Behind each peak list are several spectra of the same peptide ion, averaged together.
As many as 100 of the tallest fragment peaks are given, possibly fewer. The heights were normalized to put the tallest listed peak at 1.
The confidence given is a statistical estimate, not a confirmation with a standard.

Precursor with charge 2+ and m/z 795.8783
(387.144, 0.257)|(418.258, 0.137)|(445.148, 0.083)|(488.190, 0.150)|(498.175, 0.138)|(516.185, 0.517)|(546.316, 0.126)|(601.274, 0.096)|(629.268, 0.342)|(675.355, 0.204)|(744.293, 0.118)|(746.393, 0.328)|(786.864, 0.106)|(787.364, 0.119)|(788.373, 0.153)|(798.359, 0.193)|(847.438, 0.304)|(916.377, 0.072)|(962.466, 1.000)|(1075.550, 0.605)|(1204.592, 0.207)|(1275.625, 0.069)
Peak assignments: 387.144 -> b4, 418.258 -> y4, 445.148 -> internal EDAE, 488.190 -> a5, 498.175 -> b5-18, 516.185 -> b5, 546.316 -> y5, 601.274 -> a6, 629.268 -> b6, 675.355 -> y6, 744.293 -> b7, 746.393 -> y7, 786.864 -> prec-18(2+), 787.364 -> prec-18(2+) isotope, 847.438 -> y8, 916.377 -> b9, 962.466 -> y9, 1075.550 -> y10, 1204.592 -> y11, 1275.625 -> y12
Interpretation: AEDAEIDTAEQSAIK (99%)
PTMs: none | Formula: C65H107N17O29 | Calculated monoisotopic mass: 1589.7421 Da | Intensity explained: 93%

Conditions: The sample under study is from Zea mays. Fragmented by CID.